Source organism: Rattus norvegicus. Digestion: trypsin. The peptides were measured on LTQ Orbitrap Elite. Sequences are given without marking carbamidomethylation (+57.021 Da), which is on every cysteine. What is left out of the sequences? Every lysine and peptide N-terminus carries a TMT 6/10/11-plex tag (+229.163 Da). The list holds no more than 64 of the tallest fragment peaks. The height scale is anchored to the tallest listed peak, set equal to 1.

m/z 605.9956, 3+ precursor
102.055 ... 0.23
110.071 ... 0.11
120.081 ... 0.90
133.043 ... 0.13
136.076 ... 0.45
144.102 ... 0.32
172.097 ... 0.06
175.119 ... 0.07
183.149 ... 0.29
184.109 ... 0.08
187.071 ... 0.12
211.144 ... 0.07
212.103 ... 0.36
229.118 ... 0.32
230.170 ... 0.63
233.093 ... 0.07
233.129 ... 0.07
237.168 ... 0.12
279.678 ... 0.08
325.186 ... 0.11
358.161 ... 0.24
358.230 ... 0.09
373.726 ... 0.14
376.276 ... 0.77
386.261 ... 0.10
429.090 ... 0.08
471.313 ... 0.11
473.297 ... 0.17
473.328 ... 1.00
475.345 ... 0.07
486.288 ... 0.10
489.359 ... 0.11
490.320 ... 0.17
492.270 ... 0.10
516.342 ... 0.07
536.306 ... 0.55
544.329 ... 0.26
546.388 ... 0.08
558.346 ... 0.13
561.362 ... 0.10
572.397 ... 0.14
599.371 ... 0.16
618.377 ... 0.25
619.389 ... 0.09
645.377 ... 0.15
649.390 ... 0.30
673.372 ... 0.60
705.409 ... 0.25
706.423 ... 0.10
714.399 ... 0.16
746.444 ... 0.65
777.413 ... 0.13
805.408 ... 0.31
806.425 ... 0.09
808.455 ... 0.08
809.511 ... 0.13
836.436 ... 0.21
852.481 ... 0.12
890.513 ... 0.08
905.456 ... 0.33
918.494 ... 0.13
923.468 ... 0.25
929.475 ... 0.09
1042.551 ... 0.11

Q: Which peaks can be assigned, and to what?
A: [(102.06, "imm. E"), (120.08, "imm. F"), (133.04, "imm. C(cam)"), (136.08, "imm. Y"), (183.15, "internal PL-CO"), (211.14, "internal PL"), (230.17, "whole tag"), (373.73, "y4++"), (376.28, "y1"), (386.26, "b2"), (473.30, "b3"), (536.31, "y2"), (544.33, "b4"), (645.38, "a5"), (649.39, "y3"), (673.37, "b5"), (746.44, "y4"), (836.44, "b6"), (905.46, "b7-H2O"), (923.47, "b7")]

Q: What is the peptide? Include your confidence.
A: GVSAEYSFPLCK - 99%

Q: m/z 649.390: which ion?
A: The m/z 649.390 peak is y3, meaning the last 3 residues (LCK), charge 1+.

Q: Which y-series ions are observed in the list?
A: y1, y2, y3 and y4.

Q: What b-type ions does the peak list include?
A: b2, b3, b4, b5, b6 and b7.

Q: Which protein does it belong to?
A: Sorting and assembly machinery component 50 homolog (Samm50, Q6AXV4), residues 210 to 221.